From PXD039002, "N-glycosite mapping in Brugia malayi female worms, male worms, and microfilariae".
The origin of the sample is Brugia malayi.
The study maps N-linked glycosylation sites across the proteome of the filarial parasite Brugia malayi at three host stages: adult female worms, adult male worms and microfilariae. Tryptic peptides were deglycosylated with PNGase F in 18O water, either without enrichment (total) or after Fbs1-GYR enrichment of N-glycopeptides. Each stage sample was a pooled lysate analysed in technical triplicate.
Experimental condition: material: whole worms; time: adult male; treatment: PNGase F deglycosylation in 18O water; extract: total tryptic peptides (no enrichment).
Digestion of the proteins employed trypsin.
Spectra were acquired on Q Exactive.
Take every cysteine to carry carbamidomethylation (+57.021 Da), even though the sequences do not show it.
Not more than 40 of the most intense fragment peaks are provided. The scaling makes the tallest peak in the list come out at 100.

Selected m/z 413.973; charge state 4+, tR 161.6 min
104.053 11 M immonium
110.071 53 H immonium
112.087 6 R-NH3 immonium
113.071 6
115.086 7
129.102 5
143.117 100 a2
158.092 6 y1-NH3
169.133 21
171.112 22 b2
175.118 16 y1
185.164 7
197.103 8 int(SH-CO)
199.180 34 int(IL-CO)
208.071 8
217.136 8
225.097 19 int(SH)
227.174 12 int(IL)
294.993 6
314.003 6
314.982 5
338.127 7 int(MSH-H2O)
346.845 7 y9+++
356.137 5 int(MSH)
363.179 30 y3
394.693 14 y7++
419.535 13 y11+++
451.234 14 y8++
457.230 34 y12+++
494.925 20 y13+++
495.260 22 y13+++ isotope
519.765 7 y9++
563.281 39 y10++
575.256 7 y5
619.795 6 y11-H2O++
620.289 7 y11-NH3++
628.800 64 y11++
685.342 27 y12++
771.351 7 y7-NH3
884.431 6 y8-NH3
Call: AVILMSHLGRPDGMR
Est. probability: 0.99
Modified residues: none
Theoretical neutral mass: 1651.8651 Da
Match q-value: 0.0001
Observed mass: 1651.863 Da
Order taken from the database: A1-V2, G9-R10, P11-D12, G13-M14